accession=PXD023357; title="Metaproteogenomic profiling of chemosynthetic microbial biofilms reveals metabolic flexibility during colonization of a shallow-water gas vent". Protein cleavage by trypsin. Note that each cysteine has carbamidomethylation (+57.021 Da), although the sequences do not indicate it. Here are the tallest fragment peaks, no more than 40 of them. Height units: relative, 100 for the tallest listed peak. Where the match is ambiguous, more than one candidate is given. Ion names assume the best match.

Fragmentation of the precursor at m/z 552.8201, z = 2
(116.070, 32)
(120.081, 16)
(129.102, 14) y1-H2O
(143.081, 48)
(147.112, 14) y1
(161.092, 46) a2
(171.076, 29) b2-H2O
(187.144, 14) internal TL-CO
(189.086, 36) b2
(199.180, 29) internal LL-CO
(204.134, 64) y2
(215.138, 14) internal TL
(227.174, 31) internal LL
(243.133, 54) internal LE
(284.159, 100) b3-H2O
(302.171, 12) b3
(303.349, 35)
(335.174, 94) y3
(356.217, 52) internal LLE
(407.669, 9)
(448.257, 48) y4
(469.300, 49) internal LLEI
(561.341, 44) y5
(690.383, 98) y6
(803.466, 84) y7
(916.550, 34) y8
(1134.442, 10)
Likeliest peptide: STLLEIIMGK, confident, 99%
PTMs: none
Chemical formula: C49H89N11O15S
Calculated mass: 1103.6260 Da
Matched intensity: 87%
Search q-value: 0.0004
Measured neutral mass: 1103.626 Da
Order not fixed by the main ion series: S1-T2